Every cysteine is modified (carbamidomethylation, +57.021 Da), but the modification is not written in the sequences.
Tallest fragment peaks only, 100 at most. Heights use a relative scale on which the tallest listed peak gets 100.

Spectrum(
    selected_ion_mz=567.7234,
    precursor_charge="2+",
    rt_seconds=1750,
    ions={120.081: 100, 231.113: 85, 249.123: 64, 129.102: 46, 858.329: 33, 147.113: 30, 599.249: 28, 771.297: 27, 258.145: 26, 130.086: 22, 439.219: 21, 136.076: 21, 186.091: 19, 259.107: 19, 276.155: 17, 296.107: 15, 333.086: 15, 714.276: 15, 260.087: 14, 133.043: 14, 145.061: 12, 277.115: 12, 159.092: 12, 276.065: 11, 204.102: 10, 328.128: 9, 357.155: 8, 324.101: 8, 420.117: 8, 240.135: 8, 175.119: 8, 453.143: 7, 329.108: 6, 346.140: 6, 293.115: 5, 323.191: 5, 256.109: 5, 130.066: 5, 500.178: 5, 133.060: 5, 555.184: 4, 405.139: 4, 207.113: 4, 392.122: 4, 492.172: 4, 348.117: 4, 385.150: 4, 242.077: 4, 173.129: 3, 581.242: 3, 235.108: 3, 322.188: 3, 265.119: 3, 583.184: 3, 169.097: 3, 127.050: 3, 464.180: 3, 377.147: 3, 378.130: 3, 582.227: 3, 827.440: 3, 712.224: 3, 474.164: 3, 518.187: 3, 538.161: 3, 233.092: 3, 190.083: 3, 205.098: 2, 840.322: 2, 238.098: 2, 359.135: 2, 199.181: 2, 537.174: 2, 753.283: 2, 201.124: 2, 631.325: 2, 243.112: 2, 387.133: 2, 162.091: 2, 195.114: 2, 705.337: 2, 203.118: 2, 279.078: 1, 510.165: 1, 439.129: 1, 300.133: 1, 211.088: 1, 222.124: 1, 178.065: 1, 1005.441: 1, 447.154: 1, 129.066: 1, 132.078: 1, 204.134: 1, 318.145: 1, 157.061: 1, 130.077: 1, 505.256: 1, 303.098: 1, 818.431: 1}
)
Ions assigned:
147.113,y(1) +K
276.155,y(2) +E
439.219,y(3) +Y
599.249,y(4) +C
714.276,y(5) +D
771.297,y(6) +G
858.329,y(7) +S
277.115,b(2) +EF
129.102,y(1)-H2O
130.086,y(1)-NH3
258.145,y(2)-H2O
581.242,y(4)-H2O
582.227,y(4)-NH3
753.283,y(6)-H2O
377.147,y(6)-H2O²⁺
840.322,y(7)-H2O
259.107,b(2)-H2O
346.140,b(3)-H2O
518.187,b(5)-H2O
249.123,a(2)
127.050,internal SG-H2O
145.061,internal SG
207.113,internal FS-CO
235.108,internal FS
242.077,internal SGD-H2O
260.087,internal SGD
265.119,internal YE-CO
276.065,internal DC
293.115,internal YE
296.107,internal CY-CO
324.101,internal CY
333.086,internal GDC
420.117,internal SGDC
439.129,internal DCY
453.143,internal CYE
120.081,F immonium
133.043,C(cam) immonium
136.076,Y immonium
Likeliest peptide: EFSGDCYEK
Estimated probability: 99%
Alternatives: nothing close
Modified residues: only the fixed ones
Theoretical neutral mass: 1133.4335 Da
Precursor mass error: -1.1 ppm
Explained intensity: 68%
Cleavages seen: 7 of 8
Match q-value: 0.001
From protein: Glutamyl-tRNA(Gln) amidotransferase subunit A (gatA, Q73Q68)
Position in protein: 376-384
Taxon: Treponema denticola
Order taken from the database: E1-F2

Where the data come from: Material from Treponema denticola ATCC 35405 was analysed. Sample conditions: strain: ATCC 35405. For digestion, trypsin was used. The spectra were recorded on Q Exactive.